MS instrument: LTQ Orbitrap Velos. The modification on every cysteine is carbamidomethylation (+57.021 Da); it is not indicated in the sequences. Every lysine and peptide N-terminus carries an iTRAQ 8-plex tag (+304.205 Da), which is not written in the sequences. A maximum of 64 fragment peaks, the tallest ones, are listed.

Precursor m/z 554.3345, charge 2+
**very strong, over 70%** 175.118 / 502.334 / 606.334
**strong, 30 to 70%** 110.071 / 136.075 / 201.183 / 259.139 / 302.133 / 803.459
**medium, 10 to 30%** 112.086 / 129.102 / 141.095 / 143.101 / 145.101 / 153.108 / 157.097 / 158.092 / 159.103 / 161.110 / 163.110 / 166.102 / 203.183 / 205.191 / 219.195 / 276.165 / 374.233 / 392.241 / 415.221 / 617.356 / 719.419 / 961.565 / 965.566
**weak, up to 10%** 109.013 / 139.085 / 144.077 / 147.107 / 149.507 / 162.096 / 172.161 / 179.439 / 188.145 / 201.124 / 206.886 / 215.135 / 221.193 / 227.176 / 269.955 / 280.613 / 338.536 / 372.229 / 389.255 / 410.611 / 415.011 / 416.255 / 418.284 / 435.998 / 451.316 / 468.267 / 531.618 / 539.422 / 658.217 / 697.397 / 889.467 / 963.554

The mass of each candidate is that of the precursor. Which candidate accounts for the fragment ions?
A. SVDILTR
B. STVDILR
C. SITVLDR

Candidate A, SVDILTR. How many b and y ions match? 8 for A, 2 for B and 2 for C.

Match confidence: 0.99
Peak labels: imm(R-17) (112.086) | y1-17 (158.092) | y1 (175.118) | y2-17 (259.139) | y2 (276.165) | y3 (389.255) | b1 (392.241) | y4 (502.334) | b3 (606.334) | y5 (617.356) | b4 (719.419)